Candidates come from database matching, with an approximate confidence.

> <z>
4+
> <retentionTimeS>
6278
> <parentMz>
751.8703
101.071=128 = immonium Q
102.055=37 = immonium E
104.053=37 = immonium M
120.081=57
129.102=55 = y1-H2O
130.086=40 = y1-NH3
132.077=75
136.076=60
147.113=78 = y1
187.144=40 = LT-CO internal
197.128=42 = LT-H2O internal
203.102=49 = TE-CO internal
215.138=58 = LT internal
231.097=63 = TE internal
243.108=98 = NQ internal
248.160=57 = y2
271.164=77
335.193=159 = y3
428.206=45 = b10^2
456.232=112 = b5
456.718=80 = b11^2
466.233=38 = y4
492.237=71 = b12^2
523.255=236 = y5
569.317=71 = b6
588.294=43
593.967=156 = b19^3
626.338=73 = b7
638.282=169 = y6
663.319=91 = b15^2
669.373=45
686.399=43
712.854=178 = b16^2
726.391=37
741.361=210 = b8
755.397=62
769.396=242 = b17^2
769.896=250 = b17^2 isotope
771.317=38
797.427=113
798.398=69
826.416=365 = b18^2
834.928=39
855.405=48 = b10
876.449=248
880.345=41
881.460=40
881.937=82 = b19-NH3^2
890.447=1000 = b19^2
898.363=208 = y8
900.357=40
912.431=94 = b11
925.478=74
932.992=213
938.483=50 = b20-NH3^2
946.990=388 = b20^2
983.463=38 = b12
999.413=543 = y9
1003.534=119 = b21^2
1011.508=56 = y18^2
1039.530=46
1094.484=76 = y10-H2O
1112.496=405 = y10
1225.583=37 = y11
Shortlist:
1. ARGGNIGDGGGAADRVINQILTEMDGMSTK [secure]
PTMs: none | Precursor error: +0.6 ppm | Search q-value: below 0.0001 | Organism: Mus musculus | Precursor neutral mass: 3003.452 Da | Order not fixed by the main ion series: A1-N5, A13-R15, E23-M24

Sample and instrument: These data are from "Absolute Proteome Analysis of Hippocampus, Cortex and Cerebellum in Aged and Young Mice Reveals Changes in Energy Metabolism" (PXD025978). Sampled organism(s): Mus musculus. Experimental condition: strain: C57BL/10J; extract: SDS lysate, MED FASP LysC and trypsin digest. Proteolytic enzyme: trypsin. Spectra from Q Exactive HF, fragmentation method HCD.